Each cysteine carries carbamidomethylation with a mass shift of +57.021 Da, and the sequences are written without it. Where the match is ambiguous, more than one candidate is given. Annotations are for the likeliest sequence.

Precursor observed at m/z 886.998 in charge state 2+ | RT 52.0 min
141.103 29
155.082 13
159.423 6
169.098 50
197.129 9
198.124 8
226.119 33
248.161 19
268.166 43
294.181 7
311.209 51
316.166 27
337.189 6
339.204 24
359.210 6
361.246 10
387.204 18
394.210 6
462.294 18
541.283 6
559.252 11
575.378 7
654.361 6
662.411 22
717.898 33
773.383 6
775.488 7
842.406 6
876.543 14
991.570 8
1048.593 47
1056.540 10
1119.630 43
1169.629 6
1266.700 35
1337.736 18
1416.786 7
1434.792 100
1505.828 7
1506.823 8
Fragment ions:
* 141.103 = internal-PA-CO
* 155.082 = internal-GP
* 169.098 = internal-PA
* 226.119 = internal-GPA
* 248.161 = y2
* 268.166 = b3
* 311.209 = a4
* 316.166 = internal-PAF
* 337.189 = internal-PAPA
* 339.204 = b4
* 361.246 = y3
* 387.204 = internal-APAF
* 462.294 = y4
* 559.252 = internal-PAFAGD
* 575.378 = y5
* 654.361 = b7
* 662.411 = y6
* 717.898 = y14^2
* 775.488 = y7
* 876.543 = y8
* 991.570 = y9
* 1048.593 = y10
* 1119.630 = y11
* 1266.700 = y12
* 1337.736 = y13
* 1416.786 = y14-H2O
* 1434.792 = y14
* 1505.828 = y15
* 1506.823 = y15 M+1
Peptide call: IGPAPAFAGDTISLTITK
Assignment confidence: firm
Modifications: none
Molecular formula: C81H133N19O25
Cleavages seen: 14 of 17
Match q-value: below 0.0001

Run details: The biological material was derived from Mus musculus. Proteins were digested with trypsin. For these measurements the instrument was Q Exactive and fragmentation was done by HCD.